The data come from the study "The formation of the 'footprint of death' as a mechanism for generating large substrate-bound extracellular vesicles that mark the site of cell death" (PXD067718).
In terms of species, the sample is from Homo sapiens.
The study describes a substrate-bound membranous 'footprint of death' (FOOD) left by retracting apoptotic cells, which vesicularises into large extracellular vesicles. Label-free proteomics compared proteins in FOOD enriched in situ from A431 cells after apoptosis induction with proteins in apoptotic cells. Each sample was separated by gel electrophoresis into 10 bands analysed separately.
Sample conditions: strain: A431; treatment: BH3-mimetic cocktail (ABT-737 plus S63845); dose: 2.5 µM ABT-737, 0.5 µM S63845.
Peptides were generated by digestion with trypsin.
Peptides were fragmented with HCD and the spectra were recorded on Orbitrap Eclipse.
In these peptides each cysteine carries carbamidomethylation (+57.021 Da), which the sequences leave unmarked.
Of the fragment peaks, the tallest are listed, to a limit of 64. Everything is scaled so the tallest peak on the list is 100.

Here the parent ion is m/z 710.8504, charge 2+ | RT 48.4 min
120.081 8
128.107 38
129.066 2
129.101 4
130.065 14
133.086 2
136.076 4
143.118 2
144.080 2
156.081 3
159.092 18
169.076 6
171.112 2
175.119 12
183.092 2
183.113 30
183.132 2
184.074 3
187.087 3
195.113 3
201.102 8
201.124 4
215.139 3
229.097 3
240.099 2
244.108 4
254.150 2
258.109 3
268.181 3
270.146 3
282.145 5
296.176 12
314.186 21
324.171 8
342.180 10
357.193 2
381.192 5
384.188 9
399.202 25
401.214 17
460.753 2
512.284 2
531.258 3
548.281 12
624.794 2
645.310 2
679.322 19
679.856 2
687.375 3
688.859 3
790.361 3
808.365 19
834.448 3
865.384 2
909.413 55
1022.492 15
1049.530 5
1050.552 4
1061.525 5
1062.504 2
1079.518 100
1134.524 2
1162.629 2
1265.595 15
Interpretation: [+42.0106]-LWGLTEMFPER (0.80)
Observed mass: 1419.686 Da
Identified fragments:
1079.518,y9
909.413,y7
128.107,a1
399.202,b3
314.186,a2
808.365,y6
679.322,y5
159.092,imm W
401.214,y3
1265.595,y10
1022.492,y8
175.119,y1
548.281,y4
342.180,b2
384.188,y3-NH3
324.171,b2-H2O
120.081,imm F
381.192,b3-H2O
244.108,int WG
531.258,y4-NH3
215.139,int LT
790.361,y6-H2O
624.794,y10-NH3++
512.284,b4
171.112,int GL
143.118,int GL-CO
357.193,int WGL